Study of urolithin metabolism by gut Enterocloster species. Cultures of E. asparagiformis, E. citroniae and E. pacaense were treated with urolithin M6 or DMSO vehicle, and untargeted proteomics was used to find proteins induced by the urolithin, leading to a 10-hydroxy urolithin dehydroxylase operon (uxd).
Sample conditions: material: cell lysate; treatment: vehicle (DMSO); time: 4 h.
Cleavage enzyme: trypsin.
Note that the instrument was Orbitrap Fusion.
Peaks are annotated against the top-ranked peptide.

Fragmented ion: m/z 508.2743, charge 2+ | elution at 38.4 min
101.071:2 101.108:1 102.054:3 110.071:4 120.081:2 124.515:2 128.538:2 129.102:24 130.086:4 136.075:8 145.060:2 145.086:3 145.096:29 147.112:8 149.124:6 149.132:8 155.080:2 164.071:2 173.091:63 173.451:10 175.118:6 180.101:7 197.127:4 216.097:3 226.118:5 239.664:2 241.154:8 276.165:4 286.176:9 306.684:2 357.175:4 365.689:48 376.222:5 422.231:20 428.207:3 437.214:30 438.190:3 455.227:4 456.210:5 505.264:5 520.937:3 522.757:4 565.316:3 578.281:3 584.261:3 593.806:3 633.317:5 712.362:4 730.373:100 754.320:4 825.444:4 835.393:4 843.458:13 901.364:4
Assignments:
mz,ion
147.112,y1 +K
376.222,y3 +TQ
505.264,y4 +E
633.317,y5 +Q
730.373,y6 +P
365.689,y6^2
843.458,y7 +L
422.231,y7^2
173.091,b2 +TA
286.176,b3 +L
129.102,y1-18
130.086,y1-17
712.362,y6-18
357.175,y6-17^2
825.444,y7-18
155.080,b2-18
145.096,a2
226.118,int. PQ
456.210,int. PQET
101.071,imm(Q)
101.108,imm(K)
102.054,imm(E)
Proposed sequence: TALPQETQK [almost certain]
Precursor error: -0.5 ppm; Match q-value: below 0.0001; Observed mass: 1014.534 Da